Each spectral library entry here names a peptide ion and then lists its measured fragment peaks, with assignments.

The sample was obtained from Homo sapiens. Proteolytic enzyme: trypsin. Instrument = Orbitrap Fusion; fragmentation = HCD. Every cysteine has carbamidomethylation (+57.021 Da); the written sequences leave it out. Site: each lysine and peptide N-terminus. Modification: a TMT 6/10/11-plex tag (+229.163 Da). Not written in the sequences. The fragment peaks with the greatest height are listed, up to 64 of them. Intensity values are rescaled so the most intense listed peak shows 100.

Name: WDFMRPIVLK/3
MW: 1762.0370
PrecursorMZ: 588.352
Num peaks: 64
120.080 23 immonium F
136.075 60
156.076 41
173.149 8
183.148 37
188.158 8
211.144 10
226.254 22
226.286 23
227.102 22
230.170 97 tag ion
248.181 14
301.206 15
316.133 15
321.694 11
329.236 15
343.253 13
376.274 100 y1
386.247 9
390.165 11
433.296 39
442.322 11
448.275 30
460.279 20
464.256 8
464.760 10
473.324 8
474.330 8
483.247 15 b5(2+)
489.363 23 y2
490.320 16
515.301 13
531.272 39 b2
533.363 10
559.350 28
561.358 35
603.404 8
605.345 8
616.885 17 y8(2+)
628.388 14
632.395 29
642.382 19
660.397 25
678.344 13 b3
702.367 15
703.378 23
719.424 21
720.407 16
733.481 14
756.423 9
767.453 8
774.436 86
798.565 22 y5
802.958 13
803.465 27
804.460 48
826.409 9
873.503 9
912.499 9
939.539 8
945.521 15
948.464 12 b5-NH3
1448.806 8
1454.807 13
Probability correct: 98%

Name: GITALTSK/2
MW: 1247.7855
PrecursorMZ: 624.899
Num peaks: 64
120.080 39
133.043 43
136.076 11
156.076 57
173.150 7
175.156 7
177.102 12
186.152 7
188.160 9
205.097 7
226.270 22
230.170 100 tag ion
239.115 15
248.180 19
257.124 30
273.213 6
276.064 7
276.136 7
287.192 14 b1
316.129 8
333.155 15
343.254 8
344.742 8
358.738 20
370.210 8
372.281 15 a2
376.275 33 y1
400.277 10 b2
424.756 10
438.752 24
458.282 6
463.307 9 y2
473.330 18 a3
481.242 8
489.279 20
501.324 12 b3
503.275 30
511.789 6
546.297 14
551.787 7
560.293 41
564.354 12 y3
572.362 19 b4
573.358 9
594.807 9
606.363 13
640.317 15
677.438 12 y4
685.322 6
685.448 8 b5
689.318 8
697.324 6
697.825 53
702.359 7
732.339 11
748.472 8 y5
763.846 22
787.410 7
849.517 12 y6
1090.659 15
1091.652 28
1093.678 13
1094.686 16
1237.527 6
Probability correct: 99%